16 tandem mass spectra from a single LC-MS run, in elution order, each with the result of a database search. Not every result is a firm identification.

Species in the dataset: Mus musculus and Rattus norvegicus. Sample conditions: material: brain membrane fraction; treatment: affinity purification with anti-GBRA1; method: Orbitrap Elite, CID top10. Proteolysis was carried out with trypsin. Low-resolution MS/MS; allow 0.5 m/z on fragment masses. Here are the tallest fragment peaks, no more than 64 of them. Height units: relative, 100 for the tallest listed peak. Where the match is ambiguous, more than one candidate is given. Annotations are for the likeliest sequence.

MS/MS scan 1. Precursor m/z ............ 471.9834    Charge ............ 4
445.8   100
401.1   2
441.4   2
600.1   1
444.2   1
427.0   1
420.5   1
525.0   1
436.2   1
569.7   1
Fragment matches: no assignments
Shortlist: no peptide assigned

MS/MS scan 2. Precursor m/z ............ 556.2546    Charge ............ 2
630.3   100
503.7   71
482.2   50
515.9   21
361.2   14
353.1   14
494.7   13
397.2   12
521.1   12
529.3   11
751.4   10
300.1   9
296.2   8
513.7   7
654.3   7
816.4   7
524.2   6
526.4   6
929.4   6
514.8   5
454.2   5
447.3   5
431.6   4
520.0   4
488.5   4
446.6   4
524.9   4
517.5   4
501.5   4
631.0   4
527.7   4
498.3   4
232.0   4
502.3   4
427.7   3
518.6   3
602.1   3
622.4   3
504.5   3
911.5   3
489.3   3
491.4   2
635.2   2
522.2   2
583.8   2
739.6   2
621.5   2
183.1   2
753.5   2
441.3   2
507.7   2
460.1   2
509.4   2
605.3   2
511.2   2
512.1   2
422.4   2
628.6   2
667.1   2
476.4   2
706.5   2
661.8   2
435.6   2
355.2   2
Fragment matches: no assignments
Shortlist: no peptide assigned

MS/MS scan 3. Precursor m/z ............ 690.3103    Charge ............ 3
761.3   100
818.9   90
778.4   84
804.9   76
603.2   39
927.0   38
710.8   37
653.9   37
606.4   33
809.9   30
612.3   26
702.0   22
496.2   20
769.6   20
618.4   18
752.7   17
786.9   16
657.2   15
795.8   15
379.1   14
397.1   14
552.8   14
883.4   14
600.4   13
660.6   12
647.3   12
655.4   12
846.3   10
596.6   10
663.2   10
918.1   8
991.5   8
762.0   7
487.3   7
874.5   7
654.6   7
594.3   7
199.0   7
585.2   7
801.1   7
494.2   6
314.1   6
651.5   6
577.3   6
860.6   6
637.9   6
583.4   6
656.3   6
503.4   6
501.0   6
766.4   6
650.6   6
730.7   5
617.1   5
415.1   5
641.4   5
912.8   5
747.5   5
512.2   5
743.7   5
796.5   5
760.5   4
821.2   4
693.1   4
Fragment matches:
503.4: y4
618.4: y5 +D
747.5: y6 +E
991.5: y8 +ED
496.2: y8++
552.8: y9++ +I
603.2: y10++ +T
653.9: y11++ +T
710.8: y12++ +N
761.3: y13++ +T
818.9: y14++ +S[Formyl]
883.4: y15++ +E
927.0: y16++ +S
647.3: y17+++ +S
600.4: y5-H2O
702.0: y12-H2O++
199.0: b2-H2O
415.1: b4-H2O
846.3: b8-H2O
Shortlist:
1. ESSES[Formyl]TNTTIEDEDTKVR, probability 80%
2. anything else, probability 20%

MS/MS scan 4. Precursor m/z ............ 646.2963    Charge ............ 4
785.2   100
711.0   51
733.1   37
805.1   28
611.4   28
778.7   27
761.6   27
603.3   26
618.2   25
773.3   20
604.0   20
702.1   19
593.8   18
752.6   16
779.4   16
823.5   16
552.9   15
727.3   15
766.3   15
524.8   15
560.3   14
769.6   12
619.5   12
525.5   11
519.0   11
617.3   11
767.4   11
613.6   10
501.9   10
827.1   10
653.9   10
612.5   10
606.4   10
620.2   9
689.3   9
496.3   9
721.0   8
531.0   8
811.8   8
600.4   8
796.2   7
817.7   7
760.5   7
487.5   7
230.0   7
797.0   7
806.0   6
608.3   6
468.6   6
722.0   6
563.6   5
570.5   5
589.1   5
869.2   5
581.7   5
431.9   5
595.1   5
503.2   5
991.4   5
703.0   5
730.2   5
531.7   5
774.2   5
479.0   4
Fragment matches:
503.2: y4
618.2: y5 +D
431.9: y7++ +DE
991.4: y8 +E
552.9: y9++ +I
653.9: y11++ +TT
711.0: y12++ +N
761.6: y13++ +T
805.1: y14++ +S
733.1: y19+++
766.3: y20+++ +V
785.2: y21+++ +G
823.5: y22+++ +D
230.0: b2 +ND
730.2: b7
581.7: b11++
689.3: b13++ +NT
600.4: y5-H2O
496.3: b5-H2O or y8++
Shortlist:
1. NDGVKESS[Formyl]ESTNTTIEDEDTKVR, probability 35%
2. NDGVKES[Formyl]SESTNTTIEDEDTKVR, probability 20%
3. [Formyl]-NDGVKESSESTNTTIEDEDTKVR, probability 20%
4. NDGVK[Formyl]ESSESTNTTIEDEDTKVR, probability 5%
5. anything else, probability 20%
The fragments leave the site open.

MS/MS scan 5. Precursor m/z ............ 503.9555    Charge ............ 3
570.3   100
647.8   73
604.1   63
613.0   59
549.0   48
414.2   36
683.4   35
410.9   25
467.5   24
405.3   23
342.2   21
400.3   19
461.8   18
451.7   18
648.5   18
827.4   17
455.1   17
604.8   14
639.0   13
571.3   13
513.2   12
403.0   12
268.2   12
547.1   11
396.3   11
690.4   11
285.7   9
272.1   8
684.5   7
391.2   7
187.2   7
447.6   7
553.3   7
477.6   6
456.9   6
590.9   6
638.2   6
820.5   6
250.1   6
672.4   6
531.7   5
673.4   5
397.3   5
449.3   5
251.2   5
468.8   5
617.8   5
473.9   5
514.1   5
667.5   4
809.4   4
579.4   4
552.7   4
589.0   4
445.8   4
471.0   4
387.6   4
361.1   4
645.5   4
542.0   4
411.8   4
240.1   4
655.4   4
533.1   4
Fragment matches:
272.1: y2 +PR
400.3: y3 +K
513.2: y4 +L
570.3: y5 +G
285.7: y5++
683.4: y6 +I
342.2: y6++
820.5: y7 +H
410.9: y7++
467.5: y8++ +L
549.0: y9++ +Y
613.0: y10++ +Q
451.7: y11+++ +K
690.4: b5
827.4: b6 +H
553.3: y5-NH3
268.2: b2-H2O
405.3: b6-H2O++
461.8: b7-H2O++
414.2: b6++ or b3
514.1: y4 13C
571.3: y5 13C
684.5: y6 13C
Shortlist:
1. [Formyl]-EKQYLHIGLKPR, probability 70%
2. EK[Formyl]QYLHIGLKPR, probability 15%
The fragments leave the site open.

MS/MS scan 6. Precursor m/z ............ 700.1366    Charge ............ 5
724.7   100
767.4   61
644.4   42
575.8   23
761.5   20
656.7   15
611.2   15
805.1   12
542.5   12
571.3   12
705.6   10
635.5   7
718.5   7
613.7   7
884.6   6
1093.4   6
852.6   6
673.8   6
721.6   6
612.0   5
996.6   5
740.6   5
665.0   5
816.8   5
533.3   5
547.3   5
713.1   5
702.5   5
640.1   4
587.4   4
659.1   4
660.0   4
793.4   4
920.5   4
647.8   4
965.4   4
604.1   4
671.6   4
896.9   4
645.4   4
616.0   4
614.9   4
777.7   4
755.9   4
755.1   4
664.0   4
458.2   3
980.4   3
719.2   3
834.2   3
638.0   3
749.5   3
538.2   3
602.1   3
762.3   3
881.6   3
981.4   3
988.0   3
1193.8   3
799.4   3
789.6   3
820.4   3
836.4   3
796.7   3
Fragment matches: no assignments
Shortlist: unassigned

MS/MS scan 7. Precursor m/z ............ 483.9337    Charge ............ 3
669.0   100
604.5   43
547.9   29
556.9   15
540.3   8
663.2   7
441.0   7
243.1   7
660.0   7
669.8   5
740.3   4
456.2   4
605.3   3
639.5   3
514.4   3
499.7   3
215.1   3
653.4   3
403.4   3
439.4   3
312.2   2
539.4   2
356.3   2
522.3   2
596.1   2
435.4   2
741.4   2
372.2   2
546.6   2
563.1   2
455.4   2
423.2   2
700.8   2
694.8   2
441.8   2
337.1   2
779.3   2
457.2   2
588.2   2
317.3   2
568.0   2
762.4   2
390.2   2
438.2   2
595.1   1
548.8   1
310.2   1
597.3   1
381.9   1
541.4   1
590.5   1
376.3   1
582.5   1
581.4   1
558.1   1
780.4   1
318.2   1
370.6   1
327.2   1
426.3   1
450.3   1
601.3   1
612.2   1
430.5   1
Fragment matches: no assignments
Shortlist: not identified

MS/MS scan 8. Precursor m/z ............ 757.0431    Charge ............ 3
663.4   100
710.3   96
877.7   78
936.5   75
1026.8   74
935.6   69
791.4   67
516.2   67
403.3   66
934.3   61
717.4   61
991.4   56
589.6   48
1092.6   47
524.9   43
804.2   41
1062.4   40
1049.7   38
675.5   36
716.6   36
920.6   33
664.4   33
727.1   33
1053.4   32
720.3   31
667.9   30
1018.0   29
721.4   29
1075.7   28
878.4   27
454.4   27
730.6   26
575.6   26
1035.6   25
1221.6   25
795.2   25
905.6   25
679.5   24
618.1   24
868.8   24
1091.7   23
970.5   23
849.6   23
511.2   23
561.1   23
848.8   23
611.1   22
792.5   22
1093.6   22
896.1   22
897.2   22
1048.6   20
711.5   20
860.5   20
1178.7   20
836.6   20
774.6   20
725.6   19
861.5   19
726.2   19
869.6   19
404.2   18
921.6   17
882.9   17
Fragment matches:
920.6: y7
1221.6: y10 +PGM[Oxidation]
667.9: y11++ +I
860.5: b15++
991.4: b17++ +FN
717.4: y5-H2O
934.3: b8 or b16++
921.6: y7 13C
Shortlist:
1. IHHDQVGFIPGM[Oxidation]QGWFNIR picked at isotope +1, probability 35%
2. anything else, probability 65%

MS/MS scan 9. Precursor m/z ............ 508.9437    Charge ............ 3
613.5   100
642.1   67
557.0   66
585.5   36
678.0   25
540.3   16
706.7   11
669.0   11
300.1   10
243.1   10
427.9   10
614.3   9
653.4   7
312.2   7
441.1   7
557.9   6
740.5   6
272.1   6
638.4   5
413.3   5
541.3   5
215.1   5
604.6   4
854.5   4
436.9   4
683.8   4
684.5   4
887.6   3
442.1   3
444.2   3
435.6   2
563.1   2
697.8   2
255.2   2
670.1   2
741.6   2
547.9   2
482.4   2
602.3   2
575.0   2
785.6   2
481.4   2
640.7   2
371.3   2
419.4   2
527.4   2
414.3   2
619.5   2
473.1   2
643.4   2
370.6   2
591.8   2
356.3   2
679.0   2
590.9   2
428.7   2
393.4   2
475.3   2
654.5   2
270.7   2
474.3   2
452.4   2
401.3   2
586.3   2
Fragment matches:
312.2: y2 +HR
441.1: y3 +E
540.3: y4 +V
653.4: y5 +I
740.5: y6 +S
887.6: y7 +F
444.2: y7++
557.0: y9++ +PQ
613.5: y10++ +L
678.0: y11++ +E
300.1: b2 +[Carbamidomethyl]-IE
413.3: b3 +L
638.4: b5 +PQ
436.9: b7++ +FS
669.0: y11-H2O++
427.9: b7-H2O++
272.1: a2
414.3: b3 13C
442.1: y3 13C
541.3: y4 13C
654.5: y5 13C
741.6: y6 13C
Shortlist:
1. [Carbamidomethyl]-IELPQFSIVEHR, probability 65%
2. IE[Carbamidomethyl]LPQFSIVEHR, probability 5%
3. anything else, probability 30%
The fragments leave the site open.

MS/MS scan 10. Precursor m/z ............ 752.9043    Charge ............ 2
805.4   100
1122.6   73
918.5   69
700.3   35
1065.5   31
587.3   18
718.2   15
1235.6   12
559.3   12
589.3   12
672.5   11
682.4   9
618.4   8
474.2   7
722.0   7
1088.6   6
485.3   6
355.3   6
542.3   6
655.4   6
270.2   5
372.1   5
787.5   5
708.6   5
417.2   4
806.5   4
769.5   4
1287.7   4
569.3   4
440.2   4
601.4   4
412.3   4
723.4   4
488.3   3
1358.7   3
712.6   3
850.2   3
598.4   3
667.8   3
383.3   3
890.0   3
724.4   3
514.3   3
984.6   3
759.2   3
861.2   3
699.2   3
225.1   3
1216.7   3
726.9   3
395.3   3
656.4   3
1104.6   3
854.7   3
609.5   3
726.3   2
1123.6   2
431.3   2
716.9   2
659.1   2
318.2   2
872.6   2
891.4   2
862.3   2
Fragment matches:
417.2: y4
589.3: y6 +GD
718.2: y7 +T[Formyl]
805.4: y8 +S
918.5: y9 +L
1065.5: y10 +F
1122.6: y11 +G
1235.6: y12 +L
618.4: y12++
270.2: b3 +LGV
383.3: b4 +L
440.2: b5 +G
587.3: b6 +F
700.3: b7 +L
787.5: b8 +S
1088.6: b11 +T[Formyl]GD
1216.7: b12 +Q
1287.7: b13 +A
1358.7: b14 +A
514.3: y5-H2O
1104.6: y11-H2O
569.3: b6-H2O
682.4: b7-H2O
769.5: b8-H2O
355.3: a4
412.3: a5
559.3: a6
672.5: a7
806.5: y8 13C
1123.6: y11 13C
Shortlist:
1. LGVLGFLST[Formyl]GDQAAK, probability 90%
Formula: C67H109N17O22

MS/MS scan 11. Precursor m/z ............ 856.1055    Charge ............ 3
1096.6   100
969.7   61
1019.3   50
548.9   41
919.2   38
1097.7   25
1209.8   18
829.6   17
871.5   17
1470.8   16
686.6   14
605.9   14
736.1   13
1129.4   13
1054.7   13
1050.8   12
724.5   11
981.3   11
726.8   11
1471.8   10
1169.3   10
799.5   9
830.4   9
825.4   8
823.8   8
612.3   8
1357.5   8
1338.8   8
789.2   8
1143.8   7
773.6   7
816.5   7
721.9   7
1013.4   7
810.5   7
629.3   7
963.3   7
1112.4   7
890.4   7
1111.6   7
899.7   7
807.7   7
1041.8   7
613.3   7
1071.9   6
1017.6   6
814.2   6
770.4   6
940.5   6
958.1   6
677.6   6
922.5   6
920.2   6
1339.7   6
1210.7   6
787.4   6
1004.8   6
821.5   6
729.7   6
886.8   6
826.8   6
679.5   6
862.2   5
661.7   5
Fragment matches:
724.5: y6
871.5: y7 +F
1096.6: y9 +PQ
548.9: y9++
1209.8: y10 +L
1338.8: y11 +E
919.2: y16++
969.7: y17++ +T
1019.3: y18++ +V
1054.7: y19++ +A
1169.3: y21++ +DN
629.3: b6
787.4: b8 +TG
679.5: b13++
1470.8: b14 +L
736.1: b14++
1129.4: b21++
612.3: b6-NH3
770.4: b8-NH3
1097.7: y9 13C
1471.8: b14 13C
Shortlist:
1. GD[Carbamidomethyl]DNAVTGVTKIELPQFSIVDYK, probability 40%
2. GDD[Carbamidomethyl]NAVTGVTKIELPQFSIVDYK, probability 20%
3. [Carbamidomethyl]-GDDNAVTGVTKIELPQFSIVDYK, probability 10%
4. anything else, probability 30%
The fragments leave the site open.

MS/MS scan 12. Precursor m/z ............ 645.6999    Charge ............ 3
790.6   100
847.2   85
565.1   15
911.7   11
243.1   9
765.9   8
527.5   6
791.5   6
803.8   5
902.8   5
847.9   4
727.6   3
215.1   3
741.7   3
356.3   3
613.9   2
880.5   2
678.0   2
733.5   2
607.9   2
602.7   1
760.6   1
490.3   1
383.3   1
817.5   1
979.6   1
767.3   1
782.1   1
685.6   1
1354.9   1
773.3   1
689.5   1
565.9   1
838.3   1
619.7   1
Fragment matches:
979.6: y8
1354.9: y11 +FS[Formyl]I
741.7: y12++ +Q
790.6: y13++ +P
527.5: y13+++
847.2: y14++ +L
565.1: y14+++
911.7: y15++ +E
243.1: b2 +IE
356.3: b3 +L
902.8: y15-H2O++
215.1: a2
Shortlist:
1. IELPQFS[Formyl]IVDYKLITK, probability 85%
2. anything else, probability 15%
Formula: C92H147N19O26

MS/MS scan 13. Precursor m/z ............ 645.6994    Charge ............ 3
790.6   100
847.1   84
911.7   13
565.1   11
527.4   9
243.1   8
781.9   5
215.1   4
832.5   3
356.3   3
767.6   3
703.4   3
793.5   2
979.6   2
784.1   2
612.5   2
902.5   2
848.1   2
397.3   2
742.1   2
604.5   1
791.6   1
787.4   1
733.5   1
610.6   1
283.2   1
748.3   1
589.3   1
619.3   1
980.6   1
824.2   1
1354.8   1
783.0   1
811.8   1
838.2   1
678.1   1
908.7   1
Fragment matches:
793.5: y6
1354.8: y11
790.6: y13++ +PQ
527.4: y13+++
847.1: y14++ +L
565.1: y14+++
911.7: y15++ +E
243.1: b2 +IE
356.3: b3 +L
215.1: a2
Shortlist:
1. IELPQFSIVDYKLIT[Formyl]K, probability 80%
2. anything else, probability 20%

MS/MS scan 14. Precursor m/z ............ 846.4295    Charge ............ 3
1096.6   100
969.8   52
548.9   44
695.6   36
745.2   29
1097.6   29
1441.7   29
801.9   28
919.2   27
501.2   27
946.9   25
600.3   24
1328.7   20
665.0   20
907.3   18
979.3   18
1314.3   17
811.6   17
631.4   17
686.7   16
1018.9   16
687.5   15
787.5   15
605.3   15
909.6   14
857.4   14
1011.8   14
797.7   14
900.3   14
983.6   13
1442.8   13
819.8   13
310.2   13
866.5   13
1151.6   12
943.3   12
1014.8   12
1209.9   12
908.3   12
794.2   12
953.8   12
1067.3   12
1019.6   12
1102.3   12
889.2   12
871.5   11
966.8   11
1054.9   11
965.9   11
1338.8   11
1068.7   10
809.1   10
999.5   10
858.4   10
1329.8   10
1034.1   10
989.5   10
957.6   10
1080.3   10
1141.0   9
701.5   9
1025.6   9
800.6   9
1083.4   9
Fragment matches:
310.2: y2 +YK
871.5: y7
999.5: y8 +Q
1096.6: y9 +P
548.9: y9++
1338.8: y11 +EL
919.2: y16++
969.8: y17++ +T
1054.9: y19++ +AV
501.2: b5
600.3: b6 +V
857.4: b9 +TGV
1328.7: b13
665.0: b13++
1441.7: b14 +L
1097.6: y9 13C
1329.8: b13 13C
1442.8: b14 13C
Shortlist:
1. [Formyl]-GDDNAVTGVTKIELPQFSIVDYK, probability 85%
2. anything else, probability 15%
Formula: C113H177N27O39

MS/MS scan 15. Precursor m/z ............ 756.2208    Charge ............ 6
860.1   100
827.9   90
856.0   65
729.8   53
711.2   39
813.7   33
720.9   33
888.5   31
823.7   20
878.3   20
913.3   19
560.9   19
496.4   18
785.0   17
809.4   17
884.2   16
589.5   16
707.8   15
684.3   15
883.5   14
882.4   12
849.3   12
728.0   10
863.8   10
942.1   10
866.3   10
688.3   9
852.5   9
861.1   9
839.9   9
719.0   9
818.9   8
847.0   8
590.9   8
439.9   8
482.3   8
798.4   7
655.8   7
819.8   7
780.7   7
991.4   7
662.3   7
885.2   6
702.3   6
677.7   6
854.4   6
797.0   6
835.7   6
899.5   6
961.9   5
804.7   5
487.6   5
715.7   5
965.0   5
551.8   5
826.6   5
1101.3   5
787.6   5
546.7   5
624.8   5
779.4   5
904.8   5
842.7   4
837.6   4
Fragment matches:
823.7: y21+++
779.4: b7
878.3: b8 +V
991.4: b9 +L
496.4: b9++
560.9: b10++ +E
589.5: b11++ +G
711.2: b13++ +NE
Shortlist:
1. LGEHNIDVLEGNEQFINAAKIITHPNFNGNTLDNDIM[Carbamidomethyl]LIK, probability 10%
2. LGEHNIDVLEGNEQFINAAKIITHPNFNGNTLDND[Carbamidomethyl]IMLIK, probability 10%
3. LGEHNIDVLEGNEQFINAAKIITHPNFNGNTLD[Carbamidomethyl]NDIMLIK, probability 5%
4. LGEHNIDVLEGNEQFINAAKIITH[Carbamidomethyl]PNFNGNTLDNDIMLIK, probability 5%
5. anything else, probability 70%
The fragments leave the site open.

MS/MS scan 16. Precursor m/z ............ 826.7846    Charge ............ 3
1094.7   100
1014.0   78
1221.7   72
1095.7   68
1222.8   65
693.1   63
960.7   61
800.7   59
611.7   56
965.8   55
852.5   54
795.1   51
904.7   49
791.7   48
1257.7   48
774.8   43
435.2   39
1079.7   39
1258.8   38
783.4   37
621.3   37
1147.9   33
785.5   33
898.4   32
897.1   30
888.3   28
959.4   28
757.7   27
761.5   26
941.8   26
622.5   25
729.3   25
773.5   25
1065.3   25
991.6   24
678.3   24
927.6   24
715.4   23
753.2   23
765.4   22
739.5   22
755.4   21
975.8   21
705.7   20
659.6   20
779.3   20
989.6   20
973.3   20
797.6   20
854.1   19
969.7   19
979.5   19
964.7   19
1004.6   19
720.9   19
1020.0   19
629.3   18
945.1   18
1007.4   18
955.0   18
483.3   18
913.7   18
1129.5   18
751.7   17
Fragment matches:
435.2: y3 +IFR
621.3: y5 +SV
1221.7: y10
611.7: y10++
693.1: y11++ +Y
757.7: y12++ +E
739.5: b7
852.5: b8 +I
483.3: b9++ +I
1094.7: b10 +E
1257.7: b11 +Y
629.3: b11++
751.7: b13++ +PF
973.3: b17++
1095.7: b10 13C
1222.8: y10 13C
1258.8: b11 13C
Shortlist:
1. [Formyl]-VRVPTTGIIEYPFDLQSVIFR, probability 40%
2. VRVPT[Formyl]TGIIEYPFDLQSVIFR, probability 20%
3. VRVPTT[Formyl]GIIEYPFDLQSVIFR, probability 20%
4. anything else, probability 20%
The fragments leave the site open.